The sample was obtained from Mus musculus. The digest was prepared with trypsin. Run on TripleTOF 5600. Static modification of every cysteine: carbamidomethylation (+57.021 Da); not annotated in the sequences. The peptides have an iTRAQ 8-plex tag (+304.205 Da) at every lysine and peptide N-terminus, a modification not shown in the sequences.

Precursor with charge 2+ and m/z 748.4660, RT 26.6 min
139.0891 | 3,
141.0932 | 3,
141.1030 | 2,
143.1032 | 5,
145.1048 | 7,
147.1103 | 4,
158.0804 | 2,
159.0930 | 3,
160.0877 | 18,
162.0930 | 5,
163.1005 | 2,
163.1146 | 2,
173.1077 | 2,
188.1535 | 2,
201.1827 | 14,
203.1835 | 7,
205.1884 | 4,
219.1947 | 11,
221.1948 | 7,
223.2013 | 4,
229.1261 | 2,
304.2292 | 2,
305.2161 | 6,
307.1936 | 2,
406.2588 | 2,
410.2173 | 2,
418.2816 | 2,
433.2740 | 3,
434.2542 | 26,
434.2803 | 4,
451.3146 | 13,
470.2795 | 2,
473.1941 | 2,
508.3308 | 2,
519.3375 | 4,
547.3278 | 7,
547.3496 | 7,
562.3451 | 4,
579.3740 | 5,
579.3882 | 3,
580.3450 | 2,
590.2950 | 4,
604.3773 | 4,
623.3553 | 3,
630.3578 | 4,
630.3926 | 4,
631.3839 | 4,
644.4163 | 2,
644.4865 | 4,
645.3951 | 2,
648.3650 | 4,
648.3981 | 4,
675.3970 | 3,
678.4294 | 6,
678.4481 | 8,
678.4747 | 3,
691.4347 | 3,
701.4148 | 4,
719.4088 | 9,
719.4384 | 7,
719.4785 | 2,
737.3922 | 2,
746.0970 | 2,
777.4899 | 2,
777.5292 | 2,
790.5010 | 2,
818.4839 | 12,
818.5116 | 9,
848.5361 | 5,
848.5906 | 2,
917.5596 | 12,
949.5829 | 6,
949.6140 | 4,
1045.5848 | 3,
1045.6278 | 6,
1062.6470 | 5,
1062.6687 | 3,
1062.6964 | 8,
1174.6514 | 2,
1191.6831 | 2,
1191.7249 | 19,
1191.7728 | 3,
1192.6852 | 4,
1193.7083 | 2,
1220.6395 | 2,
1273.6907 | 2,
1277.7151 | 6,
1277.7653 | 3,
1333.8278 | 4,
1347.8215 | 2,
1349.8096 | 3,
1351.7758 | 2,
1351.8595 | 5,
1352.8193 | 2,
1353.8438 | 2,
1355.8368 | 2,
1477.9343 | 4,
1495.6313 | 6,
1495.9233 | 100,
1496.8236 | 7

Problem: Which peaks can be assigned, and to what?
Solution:
451.3146 → y1 +K
579.3740 → y2 +Q
678.4481 → y3 +V
848.5361 → y5 +AV
949.5829 → y6 +T
1062.6687 → y7 +L
434.2542 → b1 +E
547.3496 → b2 +L
648.3981 → b3 +T
719.4384 → b4 +A
818.4839 → b5 +V
917.5596 → b6 +V
1045.6278 → b7 +Q
562.3451 → y2-NH3
701.4148 → b4-H2O
406.2588 → a1
519.3375 → a2
790.5010 → a5
1495.9233 → parent

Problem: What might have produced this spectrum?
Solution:
1. ELTAVVQK (confidence 99%)